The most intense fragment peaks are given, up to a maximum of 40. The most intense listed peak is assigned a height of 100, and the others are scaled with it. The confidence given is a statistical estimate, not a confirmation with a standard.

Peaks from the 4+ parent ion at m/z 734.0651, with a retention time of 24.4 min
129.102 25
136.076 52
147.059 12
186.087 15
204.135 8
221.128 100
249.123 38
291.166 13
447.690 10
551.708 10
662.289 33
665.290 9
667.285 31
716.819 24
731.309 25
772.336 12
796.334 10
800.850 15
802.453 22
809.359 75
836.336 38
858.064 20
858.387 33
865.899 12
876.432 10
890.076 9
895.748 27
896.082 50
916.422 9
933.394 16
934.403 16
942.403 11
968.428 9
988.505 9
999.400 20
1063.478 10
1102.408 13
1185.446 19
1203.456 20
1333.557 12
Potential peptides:
* RFNEDC(+71.04)YCTIGQVGNTQHMNEMSGK (90%)
Modified residues: propionamide on C6
Error: -1.6 ppm
Backbone bonds with an ion: 13 of 24
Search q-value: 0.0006
Protein match: Large ribosomal subunit protein uL2 (rplB, B2UMT7)
Fragment assignments:
mz,ion
809.36,y15++
136.08,imm. Y
836.34,b6
662.29,b5
667.29,y12++
129.10,y1-H2O
716.82,y13++
1203.46,b9
999.40,b7
1185.45,b9-H2O
934.40,y8 iso1
933.39,y8
800.85,b13++
186.09,GQ internal
1102.41,b8
291.17,y3
1333.56,y12
772.34,y14-NH3++
865.90,y16++
551.71,b8++
796.33,y7
916.42,y17++
665.29,y6
204.14,y2

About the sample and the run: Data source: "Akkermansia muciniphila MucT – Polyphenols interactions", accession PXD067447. The sample was prepared from Akkermansia muciniphila ATCC BAA-835. The proteins had been digested by trypsin. These are HCD spectra acquired on Orbitrap Exploris 480.